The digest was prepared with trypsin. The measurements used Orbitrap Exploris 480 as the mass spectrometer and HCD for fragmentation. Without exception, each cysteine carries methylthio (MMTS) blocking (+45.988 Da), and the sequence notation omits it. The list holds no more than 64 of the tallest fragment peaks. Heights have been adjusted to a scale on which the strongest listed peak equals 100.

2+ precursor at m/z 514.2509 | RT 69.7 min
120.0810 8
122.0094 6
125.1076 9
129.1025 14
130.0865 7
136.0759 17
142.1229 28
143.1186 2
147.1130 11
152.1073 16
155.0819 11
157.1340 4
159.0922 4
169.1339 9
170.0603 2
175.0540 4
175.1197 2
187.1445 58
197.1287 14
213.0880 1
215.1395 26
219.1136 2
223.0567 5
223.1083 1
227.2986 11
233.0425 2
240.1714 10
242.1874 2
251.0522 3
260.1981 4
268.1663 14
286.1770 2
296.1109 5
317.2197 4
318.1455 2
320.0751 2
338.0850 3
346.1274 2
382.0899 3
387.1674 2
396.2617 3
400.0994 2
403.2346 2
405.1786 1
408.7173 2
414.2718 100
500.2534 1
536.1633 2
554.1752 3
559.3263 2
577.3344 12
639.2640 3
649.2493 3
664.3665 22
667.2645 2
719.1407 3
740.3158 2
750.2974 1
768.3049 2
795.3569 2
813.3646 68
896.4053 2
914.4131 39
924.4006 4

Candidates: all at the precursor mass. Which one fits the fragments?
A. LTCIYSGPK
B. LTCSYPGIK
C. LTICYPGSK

B
Matched b and y ions per candidate: 5 for A, 10 for B and 4 for C.

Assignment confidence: 0.99
Explained peaks: 129.1025 y1-18; 130.0865 y1-17; 136.0759 imm. Y; 147.1130 y1; 155.0819 internal PG; 187.1445 a2; 197.1287 b2-18; 215.1395 b2; 223.0567 internal TC-28; 233.0425 internal TC-18; 242.1874 y2-18; 251.0522 internal TC; 260.1981 y2; 268.1663 internal PGI; 317.2197 y3; 318.1455 internal YPG; 320.0751 internal TCS-18; 338.0850 internal TCS; 346.1274 b3-18; 382.0899 internal CSY-18; 396.2617 y4-18; 400.0994 internal CSY; 405.1786 internal SYPG; 414.2718 y4; 577.3344 y5; 664.3665 y6; 740.3158 a7; 750.2974 b7-18; 768.3049 b7; 795.3569 y7-18; 813.3646 y7; 896.4053 y8-18; 914.4131 y8